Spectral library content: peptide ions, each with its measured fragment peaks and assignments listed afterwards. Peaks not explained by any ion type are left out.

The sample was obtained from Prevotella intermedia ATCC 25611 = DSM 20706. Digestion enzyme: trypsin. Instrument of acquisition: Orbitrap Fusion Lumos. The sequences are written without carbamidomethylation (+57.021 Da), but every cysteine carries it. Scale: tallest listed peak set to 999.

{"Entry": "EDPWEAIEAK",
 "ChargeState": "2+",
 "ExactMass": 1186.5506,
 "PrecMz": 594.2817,
 "ions": [[86.096,848,"imm(L/I)"],[102.054,112,"a1"],[129.102,428,"y1-H2O"],[130.086,141,"y1-NH3"],[147.112,302,"y1"],[157.133,67,"int. AI-CO"],[159.091,180,"imm(W)"],[185.091,66,"int. DP-CO"],[185.128,73,"int. AI"],[200.139,101,"y2-H2O"],[201.123,97,"y2-NH3"],[213.087,64,"int. DP"],[217.081,148,"a2"],[218.149,510,"y2"],[227.066,179,"b2-H2O"],[245.076,164,"b2"],[256.144,434,"int. PW-CO"],[284.139,565,"int. PW"],[314.170,88,"int. EAI"],[316.129,72,"int. WE"],[324.118,123,"b3-H2O"],[329.181,226,"y3-H2O"],[347.192,193,"y3"],[387.166,107,"int. WEA"],[413.181,423,"int. PWE"],[415.208,67,"y7-NH3++"],[460.276,193,"y4"],[472.248,999,"y8++"],[484.219,264,"int. PWEA"],[510.197,76,"b4-H2O"],[531.313,534,"y5"],[597.302,90,"int. PWEAI"],[642.346,141,"y6-H2O"],[660.356,830,"y6"],[726.345,136,"int. PWEAIE"],[846.435,741,"y7"],[925.479,96,"y8-H2O"],[943.488,271,"y8"]]}
Confidence: 99%

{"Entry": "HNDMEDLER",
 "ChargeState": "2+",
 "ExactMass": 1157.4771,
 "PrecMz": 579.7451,
 "ions": [[86.096,33,"imm(L/I)"],[102.054,20,"imm(E)"],[110.071,999,"imm(H)"],[112.087,13,"imm(R-NH3)"],[158.092,31,"y1-NH3"],[175.118,235,"y1"],[224.114,36,"a2"],[230.077,20,"int. ND"],[234.098,13,"b2-H2O"],[235.082,87,"b2-NH3"],[252.109,269,"b2"],[287.135,24,"y2-NH3"],[304.161,27,"y2"],[349.125,39,"b3-H2O"],[350.109,26,"b3-NH3"],[361.117,14,"int. NDM"],[367.136,76,"b3"],[376.118,14,"int. DME"],[400.219,14,"y3-NH3"],[417.245,255,"y3"],[470.182,11,"a4"],[491.142,14,"int. DMED"],[498.178,13,"b4"],[515.245,22,"y4-NH3"],[532.272,74,"y4"],[570.740,49,"precursor-H2O++"],[571.234,140,"precursor-NH3++"],[627.216,24,"b5"],[661.314,69,"y5"],[725.219,20,"b6-NH3"],[742.245,86,"b6"],[792.354,241,"y6"],[855.328,22,"b7"],[889.375,12,"y7-H2O"],[890.357,33,"y7-NH3"],[907.380,403,"y7"],[984.370,16,"b8"],[1003.406,16,"y8-H2O"],[1004.397,127,"y8-NH3"],[1021.423,662,"y8"]]}
Confidence: 99%